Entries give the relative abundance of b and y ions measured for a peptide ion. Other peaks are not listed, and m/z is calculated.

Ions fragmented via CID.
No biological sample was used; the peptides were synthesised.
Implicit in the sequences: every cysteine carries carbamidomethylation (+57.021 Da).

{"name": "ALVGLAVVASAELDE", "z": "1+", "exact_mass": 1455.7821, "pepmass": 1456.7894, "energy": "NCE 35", "data": [
  {"mz": 454.3024, "intensity": 2, "ion": "b_5"},
  {"mz": 525.3395, "intensity": 6, "ion": "b_6"},
  {"mz": 624.4079, "intensity": 21, "ion": "b_7"},
  {"mz": 723.4763, "intensity": 31, "ion": "b_8"},
  {"mz": 734.3203, "intensity": 2, "ion": "y_7"},
  {"mz": 794.5134, "intensity": 42, "ion": "b_9"},
  {"mz": 833.3887, "intensity": 9, "ion": "y_8"},
  {"mz": 881.5455, "intensity": 24, "ion": "b_10"},
  {"mz": 932.4571, "intensity": 3, "ion": "y_9"},
  {"mz": 952.5826, "intensity": 15, "ion": "b_11"},
  {"mz": 1003.4942, "intensity": 3, "ion": "y_10"},
  {"mz": 1081.6252, "intensity": 100, "ion": "b_12"},
  {"mz": 1116.5782, "intensity": 2, "ion": "y_11"},
  {"mz": 1173.5997, "intensity": 5, "ion": "y_12"},
  {"mz": 1194.7092, "intensity": 88, "ion": "b_13"},
  {"mz": 1272.6682, "intensity": 2, "ion": "y_13"},
  {"mz": 1309.7362, "intensity": 52, "ion": "b_14"}
]}

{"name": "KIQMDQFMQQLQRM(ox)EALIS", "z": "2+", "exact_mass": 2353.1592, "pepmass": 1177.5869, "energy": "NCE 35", "data": [
  {"mz": 370.2449, "intensity": 1, "ion": "b_3"},
  {"mz": 403.2551, "intensity": 1, "ion": "y_4"},
  {"mz": 501.2854, "intensity": 1, "ion": "b_4"},
  {"mz": 532.2977, "intensity": 2, "ion": "y_5"},
  {"mz": 616.3123, "intensity": 7, "ion": "b_5"},
  {"mz": 666.8506, "intensity": 1, "ion": "y_11++"},
  {"mz": 679.3331, "intensity": 1, "ion": "y_6"},
  {"mz": 696.3441, "intensity": 1, "ion": "b_11++"},
  {"mz": 732.3709, "intensity": 1, "ion": "y_12++"},
  {"mz": 744.3709, "intensity": 2, "ion": "b_6"},
  {"mz": 760.3734, "intensity": 2, "ion": "b_12++"},
  {"mz": 835.4342, "intensity": 3, "ion": "y_7"},
  {"mz": 838.4240, "intensity": 3, "ion": "b_13++"},
  {"mz": 891.4393, "intensity": 3, "ion": "b_7"},
  {"mz": 911.9417, "intensity": 4, "ion": "b_14++"},
  {"mz": 927.4479, "intensity": 1, "ion": "y_15++"},
  {"mz": 963.4928, "intensity": 3, "ion": "y_8"},
  {"mz": 976.4630, "intensity": 8, "ion": "b_15++"},
  {"mz": 1011.9816, "intensity": 18, "ion": "b_16++"},
  {"mz": 1022.4798, "intensity": 6, "ion": "b_8"},
  {"mz": 1056.9974, "intensity": 2, "ion": "y_17++"},
  {"mz": 1068.5236, "intensity": 32, "ion": "b_17++"},
  {"mz": 1076.5769, "intensity": 3, "ion": "y_9"},
  {"mz": 1113.5394, "intensity": 6, "ion": "y_18++"},
  {"mz": 1125.0656, "intensity": 100, "ion": "b_18++"},
  {"mz": 1150.5383, "intensity": 3, "ion": "b_9"},
  {"mz": 1204.6354, "intensity": 3, "ion": "y_10"},
  {"mz": 1278.5969, "intensity": 2, "ion": "b_10"},
  {"mz": 1332.6940, "intensity": 2, "ion": "y_11"},
  {"mz": 1391.6810, "intensity": 4, "ion": "b_11"},
  {"mz": 1463.7345, "intensity": 2, "ion": "y_12"},
  {"mz": 1519.7396, "intensity": 4, "ion": "b_12"},
  {"mz": 1610.8029, "intensity": 1, "ion": "y_13"},
  {"mz": 1675.8407, "intensity": 2, "ion": "b_13"},
  {"mz": 1738.8615, "intensity": 5, "ion": "y_14"},
  {"mz": 1822.8761, "intensity": 2, "ion": "b_14"},
  {"mz": 1853.8884, "intensity": 1, "ion": "y_15"},
  {"mz": 1951.9187, "intensity": 1, "ion": "b_15"},
  {"mz": 1984.9290, "intensity": 1, "ion": "y_16"}
]}

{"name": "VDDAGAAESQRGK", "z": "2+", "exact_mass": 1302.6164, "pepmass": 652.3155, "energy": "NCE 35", "data": [
  {"mz": 204.1343, "intensity": 4, "ion": "y_2"},
  {"mz": 215.1026, "intensity": 3, "ion": "b_2"},
  {"mz": 330.1296, "intensity": 19, "ion": "b_3"},
  {"mz": 360.2354, "intensity": 6, "ion": "y_3"},
  {"mz": 388.2065, "intensity": 1, "ion": "y_7++"},
  {"mz": 401.1667, "intensity": 5, "ion": "b_4"},
  {"mz": 423.7250, "intensity": 4, "ion": "y_8++"},
  {"mz": 458.1881, "intensity": 6, "ion": "b_5"},
  {"mz": 487.7543, "intensity": 100, "ion": "y_10++"},
  {"mz": 488.2939, "intensity": 100, "ion": "y_4"},
  {"mz": 529.2253, "intensity": 6, "ion": "b_6"},
  {"mz": 545.2678, "intensity": 95, "ion": "y_11++"},
  {"mz": 575.3260, "intensity": 54, "ion": "y_5"},
  {"mz": 600.2624, "intensity": 7, "ion": "b_7"},
  {"mz": 602.7812, "intensity": 34, "ion": "y_12++"},
  {"mz": 704.3686, "intensity": 43, "ion": "y_6"},
  {"mz": 729.3050, "intensity": 13, "ion": "b_8"},
  {"mz": 775.4057, "intensity": 69, "ion": "y_7"},
  {"mz": 816.3370, "intensity": 6, "ion": "b_9"},
  {"mz": 846.4428, "intensity": 31, "ion": "y_8"},
  {"mz": 903.4643, "intensity": 53, "ion": "y_9"},
  {"mz": 944.3956, "intensity": 3, "ion": "b_10"},
  {"mz": 974.5014, "intensity": 7, "ion": "y_10"},
  {"mz": 1089.5283, "intensity": 4, "ion": "y_11"},
  {"mz": 1157.5182, "intensity": 3, "ion": "b_12"}
]}

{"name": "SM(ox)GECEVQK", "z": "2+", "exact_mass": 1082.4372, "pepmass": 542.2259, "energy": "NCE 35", "data": [
  {"mz": 235.0747, "intensity": 22, "ion": "b_2"},
  {"mz": 252.1448, "intensity": 1, "ion": "y_4++"},
  {"mz": 275.1714, "intensity": 9, "ion": "y_2"},
  {"mz": 292.0962, "intensity": 3, "ion": "b_3"},
  {"mz": 332.1602, "intensity": 2, "ion": "y_5++"},
  {"mz": 374.2398, "intensity": 6, "ion": "y_3"},
  {"mz": 421.1388, "intensity": 11, "ion": "b_4"},
  {"mz": 425.1922, "intensity": 3, "ion": "y_7++"},
  {"mz": 498.7099, "intensity": 14, "ion": "y_8++"},
  {"mz": 503.2824, "intensity": 11, "ion": "y_4"},
  {"mz": 581.1694, "intensity": 4, "ion": "b_5"},
  {"mz": 663.3130, "intensity": 19, "ion": "y_5"},
  {"mz": 710.2120, "intensity": 4, "ion": "b_6"},
  {"mz": 792.3557, "intensity": 11, "ion": "y_6"},
  {"mz": 809.2804, "intensity": 9, "ion": "b_7"},
  {"mz": 849.3771, "intensity": 100, "ion": "y_7"},
  {"mz": 937.3390, "intensity": 18, "ion": "b_8"},
  {"mz": 996.4125, "intensity": 1, "ion": "y_8"}
]}